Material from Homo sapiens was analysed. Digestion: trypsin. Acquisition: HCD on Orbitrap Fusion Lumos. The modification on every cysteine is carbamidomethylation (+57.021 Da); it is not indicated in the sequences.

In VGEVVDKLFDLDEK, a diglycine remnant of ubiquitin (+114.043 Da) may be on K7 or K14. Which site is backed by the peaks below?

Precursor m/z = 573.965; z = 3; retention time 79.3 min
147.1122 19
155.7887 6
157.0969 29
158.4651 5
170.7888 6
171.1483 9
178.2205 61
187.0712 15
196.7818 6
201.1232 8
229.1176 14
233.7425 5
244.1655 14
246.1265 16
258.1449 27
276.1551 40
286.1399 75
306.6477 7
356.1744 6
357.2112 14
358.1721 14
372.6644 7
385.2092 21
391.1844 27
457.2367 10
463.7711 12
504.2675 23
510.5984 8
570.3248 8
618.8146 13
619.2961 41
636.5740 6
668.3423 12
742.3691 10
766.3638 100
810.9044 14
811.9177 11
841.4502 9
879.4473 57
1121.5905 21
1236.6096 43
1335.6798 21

The modified site is K7, giving VGEVVDK[+114.0429]LFDLDEK. The modification must be on K7, not on K14, to fit y5 at 619.2961, y6 at 766.3638 and y7 at 879.4473.

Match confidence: very high, 99%
Fragment annotation: y6 766.36, b3 286.14, y7 879.45, y9 1236.61, y5 619.30, y2 276.16, b2 157.10, y3 391.18, a3 258.14, y4 504.27, b4 385.21, y10 1335.68, y8 1121.59, y1 147.11, int(GE) 187.07, int(DK[+114.0429]) 358.17, y13++ 810.90, int(EV) 229.12, a4 357.21, y9++ 618.81, y10++ 668.34, b7 841.45, int(EV-CO) 201.12, int(VDK[+114.0429]L) 570.32